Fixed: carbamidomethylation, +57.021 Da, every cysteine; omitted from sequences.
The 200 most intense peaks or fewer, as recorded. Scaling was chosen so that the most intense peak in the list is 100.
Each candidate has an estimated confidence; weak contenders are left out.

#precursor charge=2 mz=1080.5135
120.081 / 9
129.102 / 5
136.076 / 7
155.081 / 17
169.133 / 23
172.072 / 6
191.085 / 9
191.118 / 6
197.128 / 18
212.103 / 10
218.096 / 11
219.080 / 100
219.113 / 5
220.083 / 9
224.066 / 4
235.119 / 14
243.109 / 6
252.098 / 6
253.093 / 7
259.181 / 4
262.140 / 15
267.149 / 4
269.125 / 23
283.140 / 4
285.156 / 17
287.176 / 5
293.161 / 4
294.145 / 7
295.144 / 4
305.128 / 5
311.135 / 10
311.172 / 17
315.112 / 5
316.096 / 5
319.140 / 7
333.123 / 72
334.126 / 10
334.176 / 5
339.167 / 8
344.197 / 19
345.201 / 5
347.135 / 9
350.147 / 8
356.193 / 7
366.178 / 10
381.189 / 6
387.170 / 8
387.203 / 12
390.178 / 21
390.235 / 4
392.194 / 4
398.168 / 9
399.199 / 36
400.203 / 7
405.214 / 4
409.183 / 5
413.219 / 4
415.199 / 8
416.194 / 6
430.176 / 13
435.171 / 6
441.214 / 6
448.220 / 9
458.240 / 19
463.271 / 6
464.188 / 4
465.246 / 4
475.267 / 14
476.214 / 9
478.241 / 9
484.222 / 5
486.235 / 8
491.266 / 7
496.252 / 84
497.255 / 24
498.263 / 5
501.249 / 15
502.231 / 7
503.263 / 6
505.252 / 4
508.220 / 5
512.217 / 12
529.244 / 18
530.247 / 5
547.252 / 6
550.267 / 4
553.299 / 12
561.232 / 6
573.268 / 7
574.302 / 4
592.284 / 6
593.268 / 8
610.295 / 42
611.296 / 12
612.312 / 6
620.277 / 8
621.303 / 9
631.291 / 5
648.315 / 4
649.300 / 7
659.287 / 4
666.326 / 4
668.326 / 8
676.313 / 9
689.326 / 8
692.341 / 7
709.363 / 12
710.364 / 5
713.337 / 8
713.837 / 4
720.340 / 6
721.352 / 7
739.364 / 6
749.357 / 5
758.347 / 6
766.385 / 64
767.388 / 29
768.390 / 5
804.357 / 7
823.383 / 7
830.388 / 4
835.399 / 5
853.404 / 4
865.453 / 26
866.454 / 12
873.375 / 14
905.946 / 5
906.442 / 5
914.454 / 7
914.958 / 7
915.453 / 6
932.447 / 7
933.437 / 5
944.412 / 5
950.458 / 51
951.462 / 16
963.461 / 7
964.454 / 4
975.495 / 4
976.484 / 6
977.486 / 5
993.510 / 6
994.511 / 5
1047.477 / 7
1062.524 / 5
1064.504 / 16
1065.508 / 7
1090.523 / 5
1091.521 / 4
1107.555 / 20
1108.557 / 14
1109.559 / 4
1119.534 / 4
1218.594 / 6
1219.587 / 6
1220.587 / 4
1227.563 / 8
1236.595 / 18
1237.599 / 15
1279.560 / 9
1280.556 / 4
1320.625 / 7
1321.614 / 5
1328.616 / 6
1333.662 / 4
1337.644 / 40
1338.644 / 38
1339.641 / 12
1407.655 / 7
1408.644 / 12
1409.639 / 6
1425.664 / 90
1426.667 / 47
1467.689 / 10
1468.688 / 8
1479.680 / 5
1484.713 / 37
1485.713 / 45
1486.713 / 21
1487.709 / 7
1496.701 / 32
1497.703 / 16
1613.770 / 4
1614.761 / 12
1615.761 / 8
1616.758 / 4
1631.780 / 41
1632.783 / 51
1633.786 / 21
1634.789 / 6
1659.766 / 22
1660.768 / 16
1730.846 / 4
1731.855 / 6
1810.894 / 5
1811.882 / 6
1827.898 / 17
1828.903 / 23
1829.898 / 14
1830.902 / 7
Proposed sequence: M(+15.99)ANPVFFTENQVGVNPHDK
How sure: near certain
Mods: oxidation on M1
Elemental formula: C95H142N26O30S
Precursor mass error: +0.9 ppm
Bond coverage: 16 of 18
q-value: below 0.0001
Measured neutral mass: 2159.012 Da
Order taken from the database: M1-A2, D18-K19
Peak annotations: 262.14 (y2), 399.20 (y3), 496.25 (y4), 610.30 (y5), 709.36 (y6), 766.39 (y7), 865.45 (y8), 993.51 (y9), 1107.56 (y10), 1236.60 (y11), 1337.64 (y12), 1484.71 (y13), 1631.78 (y14), 1730.85 (y15), 1827.90 (y16), 914.45 (y16++), 219.08 (b2), 333.12 (b3), 430.18 (b4), 529.24 (b5), 676.31 (b6), 823.38 (b7), 129.10 (y1-H2O), 381.19 (y3-H2O), 478.24 (y4-H2O), 592.28 (y5-H2O), 593.27 (y5-NH3), 692.34 (y6-NH3), 749.36 (y7-NH3), 975.50 (y9-H2O), 976.48 (y9-NH3), 1090.52 (y10-NH3), 1218.59 (y11-H2O), 1320.63 (y12-NH3), 1467.69 (y13-NH3), 1613.77 (y14-H2O), 1614.76 (y14-NH3), 905.95 (y16-NH3++), 155.08 (b2-CH4SO), 269.13 (b3-CH4SO), 315.11 (b3-H2O), 316.10 (b3-NH3), 366.18 (b4-CH4SO), 465.25 (b5-CH4SO), 512.22 (b5-NH3), 612.31 (b6-CH4SO), 659.29 (b6-NH3), 191.09 (a2), 305.13 (a3), 501.25 (a5), 648.32 (a6), 169.13 (internal-PV-CO), 197.13 (internal-PV), 212.10 (internal-NP), 235.12 (internal-PH), 243.11 (internal-NQ), 253.09 (internal-HD), 267.15 (internal-FF-CO), 283.14 (internal-ANP), 285.16 (internal-QVG), 295.14 (internal-FF), 311.17 (internal-NPV), 344.20 (internal-PVF), 350.15 (internal-PHD), 458.24 (internal-NPVF), 464.19 (internal-NPHD), 491.27 (internal-PVFF), 721.35 (internal-PVFFTE), 120.08 (imm. F), 220.08 (b2 13C), 334.13 (b3 13C), 345.20 (internal-PVF 13C), 400.20 (y3 13C), 497.26 (y4 13C), 498.26 (y4 13C2), 530.25 (b5 13C), 611.30 (y5 13C), 710.36 (y6 13C), 767.39 (y7 13C), 768.39 (y7 13C2), 866.45 (y8 13C), 906.44 (y16-NH3++ 13C), 914.96 (y16++ 13C), 915.45 (y16++ 13C2), 977.49 (y9-NH3 13C), 994.51 (y9 13C), 1091.52 (y10-NH3 13C), 1108.56 (y10 13C), 1109.56 (y10 13C2), 1237.60 (y11 13C), 1338.64 (y12 13C), 1339.64 (y12 13C2), 1468.69 (y13-NH3 13C), 1485.71 (y13 13C), 1486.71 (y13 13C2), 1487.71 (y13 13C3), 1615.76 (y14-NH3 13C), 1616.76 (y14-NH3 13C2), 1632.78 (y14 13C), 1633.79 (y14 13C2), 1634.79 (y14 13C3), 1731.86 (y15 13C), 1828.90 (y16 13C), 1829.90 (y16 13C2), 1830.90 (y16 13C3)

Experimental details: Taxon: Prevotella intermedia ATCC 25611 = DSM 20706. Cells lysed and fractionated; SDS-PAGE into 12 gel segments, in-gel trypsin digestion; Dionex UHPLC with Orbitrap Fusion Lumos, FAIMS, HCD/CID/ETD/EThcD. Digestion protease: trypsin. Spectra were acquired on Orbitrap Fusion Lumos.